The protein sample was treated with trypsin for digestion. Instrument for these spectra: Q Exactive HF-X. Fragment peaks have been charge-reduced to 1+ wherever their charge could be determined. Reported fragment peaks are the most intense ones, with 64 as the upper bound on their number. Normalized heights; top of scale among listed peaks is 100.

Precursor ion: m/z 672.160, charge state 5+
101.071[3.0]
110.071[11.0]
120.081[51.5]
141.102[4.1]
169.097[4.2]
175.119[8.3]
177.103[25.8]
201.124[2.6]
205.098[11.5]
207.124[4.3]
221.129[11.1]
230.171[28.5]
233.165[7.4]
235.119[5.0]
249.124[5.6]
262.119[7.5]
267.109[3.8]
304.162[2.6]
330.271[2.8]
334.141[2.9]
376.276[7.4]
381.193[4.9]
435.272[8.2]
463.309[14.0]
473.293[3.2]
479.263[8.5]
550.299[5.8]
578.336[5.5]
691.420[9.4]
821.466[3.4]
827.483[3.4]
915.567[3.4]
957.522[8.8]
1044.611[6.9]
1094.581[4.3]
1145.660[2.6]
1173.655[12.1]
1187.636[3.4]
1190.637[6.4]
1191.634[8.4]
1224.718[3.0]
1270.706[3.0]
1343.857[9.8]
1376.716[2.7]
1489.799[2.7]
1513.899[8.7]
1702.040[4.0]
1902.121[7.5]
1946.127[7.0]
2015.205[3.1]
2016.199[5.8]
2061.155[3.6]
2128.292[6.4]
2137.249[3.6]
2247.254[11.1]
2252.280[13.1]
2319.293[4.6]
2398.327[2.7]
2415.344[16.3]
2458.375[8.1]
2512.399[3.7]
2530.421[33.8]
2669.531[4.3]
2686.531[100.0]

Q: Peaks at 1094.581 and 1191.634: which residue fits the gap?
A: The spacing comes out at 97.053. That corresponds to proline (P), residue mass 97.053.

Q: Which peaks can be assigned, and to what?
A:
376.276: y1
463.309: y2
578.336: y3
691.420: y4
957.522: y6
479.263: y6^2+
1094.581: y7
1191.634: y8
1376.716: y10
1489.799: y11
1946.127: y13
2061.155: y14
2247.254: y16
2415.344: y18
205.098: b2
262.119: b3
2398.327: y18-17
177.103: a2
334.141: internal-FAD
827.483: internal-PASVDK(+229.16)
101.071: imm(Q)
110.071: imm(H)
120.081: imm(F)
230.171: whole tag

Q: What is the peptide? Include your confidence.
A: GFGFVTFADPASVDK(+229.16)VLGQPHHELDSK(+229.16) [0.99]

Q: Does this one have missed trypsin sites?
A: The missed-cleavage count is 1, with no cut after K15.

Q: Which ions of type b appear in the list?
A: b2 and b3.

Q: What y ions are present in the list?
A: y1, y2, y3, y4, y6, y7, y8, y10, y11, y13, y14, y16 and y18.